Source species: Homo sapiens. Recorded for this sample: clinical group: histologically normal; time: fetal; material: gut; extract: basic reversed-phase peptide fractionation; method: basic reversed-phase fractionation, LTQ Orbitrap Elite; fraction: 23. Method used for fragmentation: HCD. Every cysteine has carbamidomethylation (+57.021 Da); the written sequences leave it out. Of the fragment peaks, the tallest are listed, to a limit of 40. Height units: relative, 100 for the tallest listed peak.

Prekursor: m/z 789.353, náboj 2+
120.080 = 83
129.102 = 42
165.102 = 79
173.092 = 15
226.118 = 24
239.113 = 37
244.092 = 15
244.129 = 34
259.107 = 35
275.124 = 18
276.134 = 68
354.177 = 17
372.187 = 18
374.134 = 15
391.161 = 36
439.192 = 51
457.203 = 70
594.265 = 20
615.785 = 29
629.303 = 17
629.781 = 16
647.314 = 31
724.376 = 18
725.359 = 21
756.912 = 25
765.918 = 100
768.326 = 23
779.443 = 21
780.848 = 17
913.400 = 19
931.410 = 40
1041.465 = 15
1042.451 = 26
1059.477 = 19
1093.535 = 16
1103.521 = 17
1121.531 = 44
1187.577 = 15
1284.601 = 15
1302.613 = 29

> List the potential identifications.
FQDKQYSSHHTAE, 99%

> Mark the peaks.
- immonium F, 120.080
- b2-NH3, 259.107
- b2, 276.134
- int(QDK), 372.187
- b3-NH3, 374.134
- b3, 391.161
- y4-H2O, 439.192
- y4, 457.203
- y5, 594.265
- b5-H2O, 629.303
- b10++, 629.781
- b5, 647.314
- y7, 768.326

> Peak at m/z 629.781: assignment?
m/z: 629.781 | Ion: b10++ | Description: the first 10 residues (FQDKQYSSHH), charge 2+

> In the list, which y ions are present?
y4, y5 and y7.

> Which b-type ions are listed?
b2, b3, b5 and b10.